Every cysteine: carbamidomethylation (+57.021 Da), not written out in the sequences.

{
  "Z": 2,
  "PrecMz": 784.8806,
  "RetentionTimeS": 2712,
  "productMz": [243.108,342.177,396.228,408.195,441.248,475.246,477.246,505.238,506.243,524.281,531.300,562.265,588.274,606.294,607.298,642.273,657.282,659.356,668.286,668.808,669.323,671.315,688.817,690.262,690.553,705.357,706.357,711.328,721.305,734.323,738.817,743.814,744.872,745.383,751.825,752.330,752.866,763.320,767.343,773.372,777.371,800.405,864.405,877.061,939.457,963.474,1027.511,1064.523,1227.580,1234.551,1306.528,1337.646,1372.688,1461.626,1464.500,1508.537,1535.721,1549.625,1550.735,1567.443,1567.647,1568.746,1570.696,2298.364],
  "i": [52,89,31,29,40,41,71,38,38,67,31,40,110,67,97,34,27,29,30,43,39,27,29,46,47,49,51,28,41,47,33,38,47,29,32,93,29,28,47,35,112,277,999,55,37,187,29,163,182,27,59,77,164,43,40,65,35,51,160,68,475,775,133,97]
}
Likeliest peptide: GGQVYTVPVGGM[Oxidation]MTR (55%); or GGQVYTVPVGGMM[Oxidation]TR (45%)
Precursor neutral mass: 1567.747 Da
What each peak is, taking the likeliest candidate:
ion	m/z
b(3)	243.108
b(4)	342.177
a(5)	477.246
b(5)	505.238
b(6)-H2O	588.274
b(6)	606.294
y(6)	668.286
b(7)	705.357
y(7)	767.343
y(8)-CH4SO	800.405
y(8)	864.405
y(9)	963.474
y(10)	1064.523
y(11)	1227.580
precursor	1568.746

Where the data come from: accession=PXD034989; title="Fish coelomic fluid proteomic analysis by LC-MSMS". The digest was prepared with trypsin. The mass spectrometer was timsTOF Pro.